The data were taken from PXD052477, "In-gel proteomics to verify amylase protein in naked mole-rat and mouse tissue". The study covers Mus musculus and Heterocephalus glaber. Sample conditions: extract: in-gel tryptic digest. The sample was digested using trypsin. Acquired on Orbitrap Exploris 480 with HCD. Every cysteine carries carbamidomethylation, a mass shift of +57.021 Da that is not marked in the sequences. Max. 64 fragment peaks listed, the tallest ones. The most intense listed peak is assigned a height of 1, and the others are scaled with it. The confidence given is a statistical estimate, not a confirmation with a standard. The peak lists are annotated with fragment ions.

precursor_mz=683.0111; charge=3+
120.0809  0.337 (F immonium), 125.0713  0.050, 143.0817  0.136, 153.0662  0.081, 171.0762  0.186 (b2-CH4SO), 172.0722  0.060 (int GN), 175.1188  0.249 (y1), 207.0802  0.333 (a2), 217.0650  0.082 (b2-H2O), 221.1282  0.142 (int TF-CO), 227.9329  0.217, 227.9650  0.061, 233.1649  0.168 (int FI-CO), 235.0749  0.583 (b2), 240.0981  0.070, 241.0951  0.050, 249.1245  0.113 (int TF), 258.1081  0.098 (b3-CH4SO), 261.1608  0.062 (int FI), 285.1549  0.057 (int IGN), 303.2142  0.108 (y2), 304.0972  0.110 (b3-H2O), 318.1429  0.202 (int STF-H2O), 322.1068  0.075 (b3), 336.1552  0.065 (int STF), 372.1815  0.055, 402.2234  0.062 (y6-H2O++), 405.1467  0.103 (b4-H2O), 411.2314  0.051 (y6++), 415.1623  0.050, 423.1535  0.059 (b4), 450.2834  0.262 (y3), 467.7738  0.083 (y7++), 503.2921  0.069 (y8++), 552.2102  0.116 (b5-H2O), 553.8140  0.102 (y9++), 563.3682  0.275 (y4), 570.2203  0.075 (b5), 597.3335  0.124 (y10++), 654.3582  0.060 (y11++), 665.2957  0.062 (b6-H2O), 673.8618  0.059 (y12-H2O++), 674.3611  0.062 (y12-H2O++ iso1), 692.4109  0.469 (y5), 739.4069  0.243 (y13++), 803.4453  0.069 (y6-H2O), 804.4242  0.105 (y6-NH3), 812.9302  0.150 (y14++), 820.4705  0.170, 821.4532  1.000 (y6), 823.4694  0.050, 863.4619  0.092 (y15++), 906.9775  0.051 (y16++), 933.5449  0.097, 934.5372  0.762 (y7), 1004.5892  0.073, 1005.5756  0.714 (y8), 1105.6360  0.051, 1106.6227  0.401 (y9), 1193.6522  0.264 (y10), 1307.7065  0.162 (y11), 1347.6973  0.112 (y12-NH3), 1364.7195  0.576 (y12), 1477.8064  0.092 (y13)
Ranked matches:
1. M(ox)SSTFIGNSTAIQ(deam)ELFKR, probability 99%
Elemental formula: C89H143N23O30S
Precursor mass error: +1.1 ppm
Explained intensity: 89%
Bonds covered: 16 of 17
Precursor neutral mass: 2046.011 Da